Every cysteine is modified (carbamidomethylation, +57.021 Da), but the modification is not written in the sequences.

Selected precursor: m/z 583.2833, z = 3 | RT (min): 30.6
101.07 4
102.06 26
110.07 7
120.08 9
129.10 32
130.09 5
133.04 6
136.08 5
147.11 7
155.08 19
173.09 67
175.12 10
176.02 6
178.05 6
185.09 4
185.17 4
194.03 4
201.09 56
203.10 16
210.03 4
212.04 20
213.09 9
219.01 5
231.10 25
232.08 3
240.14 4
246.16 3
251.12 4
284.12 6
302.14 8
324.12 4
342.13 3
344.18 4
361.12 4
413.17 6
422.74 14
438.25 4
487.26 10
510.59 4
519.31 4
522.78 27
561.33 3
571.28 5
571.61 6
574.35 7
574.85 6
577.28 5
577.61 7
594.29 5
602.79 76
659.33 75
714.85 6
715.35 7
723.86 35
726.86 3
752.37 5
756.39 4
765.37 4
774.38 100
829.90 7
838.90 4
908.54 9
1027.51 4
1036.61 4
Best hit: AETELCAEAEELRAR
Confidence: confident, 99%
Chemical formula: C70H118N22O28S
Explained intensity: 74%
Source protein: Myosin-9 (MYH9, P35579)
Species: Homo sapiens
Precursor neutral mass: 1746.828 Da
Residues the ladder does not order: A9-R13
Ions assigned: 774.38 y13++; 602.79 y10++; 659.33 y11++; 173.09 a2; 201.09 b2; 723.86 y12++; 522.78 y9++; 102.06 E immonium; 231.10 ET internal; 203.10 ET-CO internal; 422.74 y7++; 175.12 y1; 487.26 y8++; 213.09 ET-H2O internal; 302.14 b3; 577.61 precursor-NH3+++; 715.35 y12-H2O++ 13C; 829.90 y14-H2O++; 714.85 y12-H2O++; 284.12 b3-H2O; 413.17 b4-H2O; 133.04 C(cam) immonium; 577.28 precursor-H2O+++; 838.90 y14++; 344.18 TEL internal; 1027.51 y9-NH3; 361.12 CAE internal; 765.37 y13-H2O++; 246.16 y2; 232.08 CA internal

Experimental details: The sample was sourced from Homo sapiens. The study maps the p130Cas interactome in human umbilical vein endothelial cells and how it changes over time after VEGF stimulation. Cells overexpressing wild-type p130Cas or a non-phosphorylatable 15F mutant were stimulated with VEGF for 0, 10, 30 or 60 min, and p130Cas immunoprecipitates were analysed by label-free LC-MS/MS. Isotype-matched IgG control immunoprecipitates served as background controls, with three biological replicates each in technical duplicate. The sample: strain: HUVEC; material: endothelial cell lysate immunoprecipitate; treatment: VEGF; time: 10 min; extract: control IP (mouse IgG); method: nanoLC-MS/MS Q Exactive, label-free DDA. Method used for fragmentation: HCD.